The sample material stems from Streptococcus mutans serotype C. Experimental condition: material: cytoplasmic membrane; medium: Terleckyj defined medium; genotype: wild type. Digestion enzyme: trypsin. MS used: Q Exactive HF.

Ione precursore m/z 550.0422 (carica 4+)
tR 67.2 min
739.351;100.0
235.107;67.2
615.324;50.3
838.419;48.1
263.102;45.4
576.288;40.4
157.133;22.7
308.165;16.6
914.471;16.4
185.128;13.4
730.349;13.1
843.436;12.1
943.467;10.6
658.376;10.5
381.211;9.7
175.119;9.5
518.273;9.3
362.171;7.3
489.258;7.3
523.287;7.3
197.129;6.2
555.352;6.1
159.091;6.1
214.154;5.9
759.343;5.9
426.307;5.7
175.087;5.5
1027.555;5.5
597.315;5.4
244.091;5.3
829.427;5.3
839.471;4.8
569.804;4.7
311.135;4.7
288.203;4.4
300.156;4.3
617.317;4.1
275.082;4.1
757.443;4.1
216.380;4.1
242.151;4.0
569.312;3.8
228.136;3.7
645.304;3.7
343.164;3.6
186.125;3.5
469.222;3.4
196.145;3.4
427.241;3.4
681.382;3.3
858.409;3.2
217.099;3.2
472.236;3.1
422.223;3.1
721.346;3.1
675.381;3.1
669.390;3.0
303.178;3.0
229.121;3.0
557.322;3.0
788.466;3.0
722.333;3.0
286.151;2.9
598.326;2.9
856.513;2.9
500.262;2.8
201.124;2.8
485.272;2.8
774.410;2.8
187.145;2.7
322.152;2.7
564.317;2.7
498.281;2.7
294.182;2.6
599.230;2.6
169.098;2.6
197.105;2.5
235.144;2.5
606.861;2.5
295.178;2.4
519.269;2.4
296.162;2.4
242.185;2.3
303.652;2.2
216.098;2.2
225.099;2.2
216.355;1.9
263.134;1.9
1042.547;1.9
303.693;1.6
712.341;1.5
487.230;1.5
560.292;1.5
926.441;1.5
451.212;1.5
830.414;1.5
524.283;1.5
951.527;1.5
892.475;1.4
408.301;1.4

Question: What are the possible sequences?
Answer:
* ALKIEGGC(cam)NVQLALDPHSFK [secure, 99%]

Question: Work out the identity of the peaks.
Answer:
- 157.133: a2
- 185.128: b2
- 244.091: int(EGG)
- 275.082: int(GGC(cam))
- 294.182: y2
- 300.156: int(IEG)
- 308.165: y5++
- 322.152: int(PHS)
- 381.211: y3
- 408.301: b4-H2O
- 422.223: y7++
- 426.307: b4
- 469.222: int(PHSF)
- 472.236: b9++
- 500.262: y4-H2O
- 518.273: y4
- 555.352: b5
- 569.312: y10-H2O++
- 569.804: y10-NH3++
- 597.315: y5-H2O
- 615.324: y5
- 669.390: b7
- 712.341: y6-H2O
- 730.349: y6
- 829.427: b8
- 843.436: y7
- 914.471: y8
- 926.441: b9-NH3
- 943.467: b9
- 1027.555: y9
- 1042.547: b10
Further peaks fit a co-eluting peptide: DFVYSWQR, 2+, precursor 550.76. Ions: y1 175.119, b2 263.102, y2 303.178, b3 362.171, y3 489.258, y4 576.288, y5 739.351, y6 838.419